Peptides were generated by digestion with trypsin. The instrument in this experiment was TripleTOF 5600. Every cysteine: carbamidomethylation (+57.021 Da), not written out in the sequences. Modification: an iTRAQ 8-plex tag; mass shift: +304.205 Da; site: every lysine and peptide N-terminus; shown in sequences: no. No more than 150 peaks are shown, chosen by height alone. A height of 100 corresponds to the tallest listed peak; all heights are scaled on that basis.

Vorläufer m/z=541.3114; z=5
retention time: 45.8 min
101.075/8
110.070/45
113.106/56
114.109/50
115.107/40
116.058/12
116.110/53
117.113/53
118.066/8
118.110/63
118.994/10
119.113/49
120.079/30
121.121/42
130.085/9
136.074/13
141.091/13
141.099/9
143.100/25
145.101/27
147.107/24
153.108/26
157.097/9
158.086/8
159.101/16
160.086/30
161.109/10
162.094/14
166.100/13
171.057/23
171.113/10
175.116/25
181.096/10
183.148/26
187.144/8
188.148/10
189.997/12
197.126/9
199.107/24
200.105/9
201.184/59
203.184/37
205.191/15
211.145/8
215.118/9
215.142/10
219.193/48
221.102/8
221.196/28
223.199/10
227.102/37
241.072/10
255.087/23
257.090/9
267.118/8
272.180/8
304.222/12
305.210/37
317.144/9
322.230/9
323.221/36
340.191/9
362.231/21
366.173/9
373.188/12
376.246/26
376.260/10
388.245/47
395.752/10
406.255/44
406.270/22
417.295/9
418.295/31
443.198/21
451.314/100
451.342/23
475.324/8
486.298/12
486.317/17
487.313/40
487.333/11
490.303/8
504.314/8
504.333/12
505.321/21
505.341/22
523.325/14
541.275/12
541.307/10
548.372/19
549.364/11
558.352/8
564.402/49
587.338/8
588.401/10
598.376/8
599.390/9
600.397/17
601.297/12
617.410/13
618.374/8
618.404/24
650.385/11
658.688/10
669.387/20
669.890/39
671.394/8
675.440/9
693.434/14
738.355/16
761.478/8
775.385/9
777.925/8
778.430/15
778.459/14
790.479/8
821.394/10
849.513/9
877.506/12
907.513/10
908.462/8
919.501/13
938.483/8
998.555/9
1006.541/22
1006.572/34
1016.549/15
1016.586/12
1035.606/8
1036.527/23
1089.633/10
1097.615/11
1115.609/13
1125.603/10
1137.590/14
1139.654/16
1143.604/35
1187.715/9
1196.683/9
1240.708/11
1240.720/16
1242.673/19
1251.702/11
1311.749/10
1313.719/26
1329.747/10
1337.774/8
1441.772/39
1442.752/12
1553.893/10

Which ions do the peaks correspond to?
110.070 → Imm-H
113.106 → reporter
114.109 → reporter
115.107 → reporter
116.110 → reporter
117.113 → reporter
118.110 → reporter
119.113 → reporter
121.121 → reporter
305.210 → intact tag
366.173 → int. VEH
373.188 → int. PFQ
395.752 → y4^2+
406.255 → b1
451.314 → y1
475.324 → a2
541.307 → parent^5+
564.402 → y2
601.297 → int. PFQVE
650.385 → b3
675.440 → y3-18
693.434 → y3
738.355 → int. PFQVEH
777.925 → b11^2+
778.430 → b4
790.479 → y4
849.513 → a5
877.506 → b5
1006.541 → b6
1035.606 → y7
1115.609 → a7
1125.603 → b7-18
1143.604 → b7
1242.673 → b8
1313.719 → b9
1441.772 → b10

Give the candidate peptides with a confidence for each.
TPFQVEHVAQLLTGSPELK
P(correct): 99%

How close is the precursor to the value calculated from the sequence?
Expected m/z 541.3126; deviation -2.1 ppm.